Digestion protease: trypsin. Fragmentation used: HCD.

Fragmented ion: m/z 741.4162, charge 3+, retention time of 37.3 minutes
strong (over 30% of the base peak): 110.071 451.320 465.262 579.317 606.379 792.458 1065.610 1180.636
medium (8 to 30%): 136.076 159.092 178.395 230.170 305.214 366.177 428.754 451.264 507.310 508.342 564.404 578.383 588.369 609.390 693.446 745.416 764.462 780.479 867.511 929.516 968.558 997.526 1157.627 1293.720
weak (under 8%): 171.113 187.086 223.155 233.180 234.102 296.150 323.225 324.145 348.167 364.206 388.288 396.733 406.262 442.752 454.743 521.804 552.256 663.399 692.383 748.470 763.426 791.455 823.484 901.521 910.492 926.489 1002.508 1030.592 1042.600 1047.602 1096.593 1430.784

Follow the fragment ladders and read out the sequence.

Precursor m/z 741.4162 at 3+ works out to 2221.227 Da neutral mass.

Stepping through the y ions from the C-terminus, beginning from water plus a proton (19.018):
y1 451.320: +432.302 = K(+304.21)
y2 564.404: +113.084 = L/I
y3 693.446: +129.042 = E
y4 780.479: +87.033 = S
y5 867.511: +87.032 = S
y6 968.558: +101.047 = T
y7 1065.610: +97.052 = P
y8 1180.636: +115.026 = D
y9 1293.720: +113.084 = L/I
y10 1430.784: +137.064 = H
From the final y ion to the whole peptide (MH+): 791.45 = an unresolved gap

b-ion series, N-terminus onward, starting at 1.007 (a proton):
b1 406.262: +405.255 = T with the terminal +304.21
b2 507.310: +101.048 = T
b3 606.379: +99.069 = V
b4 792.458: +186.079 = W
b5 929.516: +137.058 = H
b6 1042.600: +113.084 = L/I
b7 1157.627: +115.027 = D

The peptide matched here is [TMTpro]-TTVWHIDPTSSELK[TMTpro]; its mass is calculated as 2221.224 Da. These steps cannot tell L from I.

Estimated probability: 99%
Peak identities:
451.320 → y1+
564.404 → y2+
693.446 → y3+
780.479 → y4+
867.511 → y5+
968.558 → y6+
1065.610 → y7+
1180.636 → y8+
1293.720 → y9+
1430.784 → y10+
406.262 → b1+
507.310 → b2+
606.379 → b3+
792.458 → b4+
929.516 → b5+
465.262 → b5++
1042.600 → b6+
521.804 → b6++
1157.627 → b7+
579.317 → b7++
1047.602 → y7-H2O+
588.369 → b3-H2O+
578.383 → a3+
764.462 → a4+
901.521 → a5+
296.150 → WH-CO internal
324.145 → WH internal
366.177 → HID internal
552.256 → WHID internal
110.071 → imm(H)
159.092 → imm(W)
305.214 → tag ion